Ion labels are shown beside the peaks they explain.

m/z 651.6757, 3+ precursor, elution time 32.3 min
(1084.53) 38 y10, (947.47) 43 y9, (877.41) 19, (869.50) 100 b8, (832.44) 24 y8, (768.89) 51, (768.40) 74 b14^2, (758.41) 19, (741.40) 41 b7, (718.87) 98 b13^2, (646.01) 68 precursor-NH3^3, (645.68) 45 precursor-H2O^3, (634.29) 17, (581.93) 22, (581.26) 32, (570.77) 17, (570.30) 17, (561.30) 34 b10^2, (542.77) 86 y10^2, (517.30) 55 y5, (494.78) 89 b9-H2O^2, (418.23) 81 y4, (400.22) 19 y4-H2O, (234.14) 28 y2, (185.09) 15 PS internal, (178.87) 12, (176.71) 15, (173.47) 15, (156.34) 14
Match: IRNANTAKHDTVDVPSSK, probability 0.90
Formula: C81H137N27O29; Calculated monoisotopic mass: 1952.0076 Da; Error: -1.2 ppm; Matched intensity: 79%; Backbone bonds with an ion: 7 of 17; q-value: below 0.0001; Order not shown by the fragments: I1-A7, T11-D13, P15-S16, S17-K18

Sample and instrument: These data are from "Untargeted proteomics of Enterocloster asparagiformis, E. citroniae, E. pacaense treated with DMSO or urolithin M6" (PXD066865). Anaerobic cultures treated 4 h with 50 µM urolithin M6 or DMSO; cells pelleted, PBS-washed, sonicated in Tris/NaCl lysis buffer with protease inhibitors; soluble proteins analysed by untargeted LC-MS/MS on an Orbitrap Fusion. Sample conditions: material: cell lysate; treatment: vehicle (DMSO); time: 4 h. The sample was digested using trypsin. Source instrument: Orbitrap Fusion.